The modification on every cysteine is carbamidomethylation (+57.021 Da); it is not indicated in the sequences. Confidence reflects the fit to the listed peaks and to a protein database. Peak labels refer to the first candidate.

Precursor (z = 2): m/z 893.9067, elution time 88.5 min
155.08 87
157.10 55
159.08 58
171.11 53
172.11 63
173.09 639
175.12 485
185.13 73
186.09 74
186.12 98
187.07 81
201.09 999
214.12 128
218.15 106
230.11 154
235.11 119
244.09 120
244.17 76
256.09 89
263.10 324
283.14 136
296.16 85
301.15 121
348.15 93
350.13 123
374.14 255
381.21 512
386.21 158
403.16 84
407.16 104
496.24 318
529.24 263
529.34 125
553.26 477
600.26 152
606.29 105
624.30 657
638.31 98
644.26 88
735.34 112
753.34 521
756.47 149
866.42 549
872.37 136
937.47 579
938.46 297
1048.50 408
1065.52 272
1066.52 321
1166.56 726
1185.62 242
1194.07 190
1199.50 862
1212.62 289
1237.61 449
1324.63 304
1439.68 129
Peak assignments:
218.15 y2
381.21 y3
496.24 y4
553.26 y5
624.30 y6
753.34 y7
866.42 y8
937.47 y9
1065.52 y10
1166.56 y11
1237.61 y12
1324.63 y13
1439.68 y14
201.09 b2
348.15 b3
606.29 y6-H2O
735.34 y7-H2O
1048.50 y10-NH3
173.09 a2
159.08 SA internal
185.13 AL internal
230.11 TQ internal
235.11 YA internal
244.09 AGD internal
263.10 FD internal
283.14 ATQ-H2O internal
301.15 ATQ internal
350.13 FDS internal
407.16 AGDY internal
1066.52 y10 isotope
Proposed sequence: AEFDSATQALEAGDYAK
Match confidence: very strong, 99%
Chemical formula: C77H115N19O30
Calculated monoisotopic mass: 1785.8057 Da
Precursor error: -3.8 ppm
Share of listed intensity explained: 67%
Protein's organism: Ruegeria pomeroyi
Measured neutral mass: 1785.799 Da
Order taken from the database: A1-E2, A16-K17

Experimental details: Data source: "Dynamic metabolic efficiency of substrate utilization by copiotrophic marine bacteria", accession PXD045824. The study covers Alteromonas macleodii and Ruegeria pomeroyi DSS-3. Sample conditions: strain: DSS-3; material: cells; medium: acetate. Digestion enzyme: trypsin. Run on Orbitrap Fusion.